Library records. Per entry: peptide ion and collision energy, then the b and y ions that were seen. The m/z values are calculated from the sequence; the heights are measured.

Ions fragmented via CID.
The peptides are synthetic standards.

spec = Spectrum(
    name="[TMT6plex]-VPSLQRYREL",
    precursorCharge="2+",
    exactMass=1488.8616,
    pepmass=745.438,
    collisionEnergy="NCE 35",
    peaks=[(329.239, 29, "b(1)"), (417.246, 2, "y(3)"), (455.787, 2, "b(6)(2+)"), (513.323, 2, "b(3)"), (537.319, 2, "b(7)(2+)"), (580.309, 8, "y(4)"), (581.322, 21, "y(9)(2+)"), (615.369, 58, "b(8)(2+)"), (626.407, 2, "b(4)"), (679.891, 76, "b(9)(2+)"), (736.410, 100, "y(5)"), (754.466, 3, "b(5)"), (864.469, 2, "y(6)"), (910.567, 5, "b(6)"), (977.553, 2, "y(7)"), (1073.630, 2, "b(7)"), (1161.637, 27, "y(9)")]
)

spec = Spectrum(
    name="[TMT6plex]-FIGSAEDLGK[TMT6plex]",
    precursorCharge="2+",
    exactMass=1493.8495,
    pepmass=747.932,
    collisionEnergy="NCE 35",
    peaks=[(376.276, 16, "y(1)"), (377.239, 45, "b(1)"), (433.297, 20, "y(2)"), (490.323, 26, "b(2)"), (546.381, 100, "y(3)"), (547.344, 19, "b(3)"), (634.376, 15, "b(4)"), (661.408, 25, "y(4)"), (705.413, 12, "b(5)"), (790.451, 15, "y(5)"), (834.456, 21, "b(6)"), (861.488, 16, "y(6)"), (948.520, 28, "y(7)"), (949.483, 99, "b(7)"), (1005.541, 65, "y(8)"), (1062.567, 13, "b(8)"), (1118.625, 38, "y(9)"), (1119.588, 12, "b(9)")]
)

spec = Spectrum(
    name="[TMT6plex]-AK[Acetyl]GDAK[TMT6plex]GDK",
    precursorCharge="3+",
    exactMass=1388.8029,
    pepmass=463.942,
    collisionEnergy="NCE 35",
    peaks=[(147.113, 5, "y(1)"), (236.160, 1, "b(2)(2+)"), (262.140, 3, "y(2)"), (264.671, 1, "b(3)(2+)"), (301.207, 3, "b(1)"), (319.161, 7, "y(3)"), (322.184, 6, "b(4)(2+)"), (338.713, 5, "y(4)(2+)"), (357.703, 3, "b(5)(2+)"), (374.232, 84, "y(5)(2+)"), (431.745, 7, "y(6)(2+)"), (471.313, 4, "b(2)"), (528.334, 4, "b(3)"), (536.332, 32, "b(6)(2+)"), (545.309, 4, "y(8)(2+)"), (564.843, 18, "b(7)(2+)"), (622.356, 100, "b(8)(2+)"), (643.361, 56, "b(4)"), (676.419, 2, "y(4)"), (714.398, 2, "b(5)"), (747.456, 3, "y(5)")]
)

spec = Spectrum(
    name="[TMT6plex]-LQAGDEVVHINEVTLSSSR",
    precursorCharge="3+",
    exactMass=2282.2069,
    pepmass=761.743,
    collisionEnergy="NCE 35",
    peaks=[(343.254, 4, "b(1)"), (349.183, 2, "y(3)"), (436.215, 9, "y(4)"), (471.313, 10, "b(2)"), (542.350, 5, "b(3)"), (549.299, 11, "y(5)"), (589.822, 88, "b(9)(2+)"), (599.371, 5, "b(4)"), (621.826, 32, "y(11)(2+)"), (646.364, 17, "b(10)(2+)"), (650.347, 23, "y(6)"), (671.360, 13, "y(12)(2+)"), (703.385, 28, "b(11)(2+)"), (714.398, 29, "b(5)"), (720.894, 12, "y(13)(2+)"), (749.415, 28, "y(7)"), (767.907, 13, "b(12)(2+)"), (785.415, 11, "y(14)(2+)"), (817.441, 16, "b(13)(2+)"), (842.929, 4, "y(15)(2+)"), (843.441, 39, "b(6)"), (867.965, 4, "b(14)(2+)"), (871.439, 3, "y(16)(2+)"), (878.458, 17, "y(8)"), (906.958, 5, "y(17)(2+)"), (924.507, 7, "b(15)(2+)"), (942.509, 49, "b(7)"), (968.023, 4, "b(16)(2+)"), (970.987, 3, "y(18)(2+)"), (992.501, 100, "y(9)"), (1041.578, 96, "b(8)"), (1055.055, 5, "b(18)(2+)"), (1105.585, 49, "y(10)"), (1178.637, 3, "b(9)"), (1242.644, 20, "y(11)"), (1341.712, 3, "y(12)")]
)

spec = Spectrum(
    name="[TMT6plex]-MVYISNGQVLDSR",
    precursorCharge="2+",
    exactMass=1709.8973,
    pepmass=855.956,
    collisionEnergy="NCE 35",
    peaks=[(262.151, 44, "y(2)"), (359.198, 10, "y(6)(2+)"), (361.211, 38, "b(1)"), (377.178, 31, "y(3)"), (444.730, 1, "y(8)(2+)"), (460.279, 40, "b(2)"), (488.246, 5, "y(9)(2+)"), (490.262, 26, "y(4)"), (544.788, 1, "y(10)(2+)"), (589.330, 8, "y(5)"), (623.342, 53, "b(3)"), (626.320, 39, "y(11)(2+)"), (717.389, 4, "y(6)"), (736.427, 51, "b(4)"), (774.410, 45, "y(7)"), (823.459, 100, "b(5)"), (888.453, 13, "y(8)"), (937.501, 13, "b(6)"), (975.485, 61, "y(9)"), (994.523, 6, "b(7)"), (1088.569, 43, "y(10)"), (1122.582, 22, "b(8)"), (1221.650, 22, "b(9)"), (1251.633, 52, "y(11)"), (1334.734, 12, "b(10)"), (1350.701, 25, "y(12)"), (1449.761, 90, "b(11)"), (1536.793, 6, "b(12)")]
)

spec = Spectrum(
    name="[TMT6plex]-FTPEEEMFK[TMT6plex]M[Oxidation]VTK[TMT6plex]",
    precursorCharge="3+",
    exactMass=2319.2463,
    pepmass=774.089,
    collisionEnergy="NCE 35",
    peaks=[(376.276, 33, "y(1)"), (377.239, 33, "b(1)"), (478.286, 33, "b(2)"), (723.427, 33, "y(4)"), (799.420, 67, "b(9)(2+)"), (921.991, 100, "y(11)(2+)"), (972.996, 67, "b(12)(2+)")]
)